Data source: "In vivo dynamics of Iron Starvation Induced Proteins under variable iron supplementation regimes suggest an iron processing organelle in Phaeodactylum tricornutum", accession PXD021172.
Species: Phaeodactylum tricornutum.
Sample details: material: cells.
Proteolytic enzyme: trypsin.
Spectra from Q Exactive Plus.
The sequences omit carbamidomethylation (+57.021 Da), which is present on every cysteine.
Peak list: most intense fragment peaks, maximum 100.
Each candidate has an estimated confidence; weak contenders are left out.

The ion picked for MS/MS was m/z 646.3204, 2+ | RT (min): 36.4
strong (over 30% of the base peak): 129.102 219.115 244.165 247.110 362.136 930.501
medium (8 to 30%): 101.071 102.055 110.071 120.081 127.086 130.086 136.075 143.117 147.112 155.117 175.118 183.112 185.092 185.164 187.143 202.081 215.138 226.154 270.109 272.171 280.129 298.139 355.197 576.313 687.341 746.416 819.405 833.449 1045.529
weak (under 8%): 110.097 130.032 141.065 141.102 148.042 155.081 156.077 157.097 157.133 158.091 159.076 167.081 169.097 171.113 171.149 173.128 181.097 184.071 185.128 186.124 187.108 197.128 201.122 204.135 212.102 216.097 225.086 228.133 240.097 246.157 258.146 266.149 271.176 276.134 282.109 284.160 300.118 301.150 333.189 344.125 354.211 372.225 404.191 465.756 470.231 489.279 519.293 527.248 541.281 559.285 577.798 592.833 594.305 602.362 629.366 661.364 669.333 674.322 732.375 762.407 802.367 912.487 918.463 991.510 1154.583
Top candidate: M(+15.99)VDPSVAGFQPK
Chance of being right: 99%
Precursor mass error: -1.2 ppm; Matched intensity: 61%; Bond coverage: 9 of 11; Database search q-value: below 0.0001; Protein match: Carbamoyl phosphate synthase arginine-specific large chain (PHATRDRAFT_24195, B7GEG8); Position in protein: 769-780; Measured neutral mass: 1290.626 Da
Peak identities:
a2 219.115
y9 930.501
b2 247.110
b3 362.136
y2 244.165
y1-H2O 129.102
b3-CH4SO 298.139
immonium F 120.081
y10 1045.529
y5 576.313
b2-CH4SO 183.112
y1 147.112
y3-NH3 355.197
int VA-CO 143.117
immonium Q 101.071
y8 833.449
y1-NH3 130.086
y2-H2O 226.154
int PS 185.092
y7 746.416
int DPS-H2O 282.109
y3-H2O 354.211
int AGFQ 404.191
int FQ 276.134
int PSV-H2O 266.149
y9++ 465.756
int PSV 284.160
int VAG 228.133
b3-H2O 344.125
int DPS 300.118
y5-NH3 559.285
int VA 171.113
y3 372.225
int SV-H2O 169.097
int SV 187.108
int PS-H2O 167.081
y4 519.293
y9-H2O 912.487
int PS-CO 157.097
int SVA 258.146
Apparently also in the isolation window: ASTDVSGWGVSAR/2 at m/z 646.82, with b2 159.076, y1 175.118, y2 246.157, y3 333.189, y5 489.279, y7 732.375, y8 819.405